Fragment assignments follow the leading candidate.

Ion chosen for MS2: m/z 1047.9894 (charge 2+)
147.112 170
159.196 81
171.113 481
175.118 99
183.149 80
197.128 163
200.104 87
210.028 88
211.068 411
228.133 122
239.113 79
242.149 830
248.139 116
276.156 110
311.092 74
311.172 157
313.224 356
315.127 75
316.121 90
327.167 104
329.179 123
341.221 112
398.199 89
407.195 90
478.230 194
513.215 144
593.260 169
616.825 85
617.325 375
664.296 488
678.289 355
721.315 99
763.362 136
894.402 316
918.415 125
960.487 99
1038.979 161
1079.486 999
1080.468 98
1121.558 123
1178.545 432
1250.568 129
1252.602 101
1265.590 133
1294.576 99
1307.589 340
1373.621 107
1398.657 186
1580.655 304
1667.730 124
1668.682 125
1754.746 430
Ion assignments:
- 147.112: y1 +K
- 276.156: y2 +E
- 407.195: y3 +M
- 478.230: y4 +A
- 593.260: y5 +D
- 664.296: y6 +A
- 763.362: y7 +V
- 894.402: y8 +M
- 1079.486: y10 +GQ
- 1178.545: y11 +V
- 1307.589: y12 +E
- 1667.730: y16
- 1754.746: y17 +S
- 171.113: b2 +VA
- 242.149: b3 +A
- 341.221: b4 +V
- 918.415: y18-H2O++
- 313.224: a4
- 1038.979: p-H2O++
- 329.179: int(AAVS)
Possible sequences:
1. VAAVSSGSEEVGQMVADAMEK, confident
Molecular formula: C85H143N23O34S2
Matched intensity: 58%
Bond coverage: 15 of 20
Order taken from the database: V1-A2, S6-E9, G12-Q13

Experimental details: Proteolysis: trypsin. Instrument for these spectra: Q Exactive HF.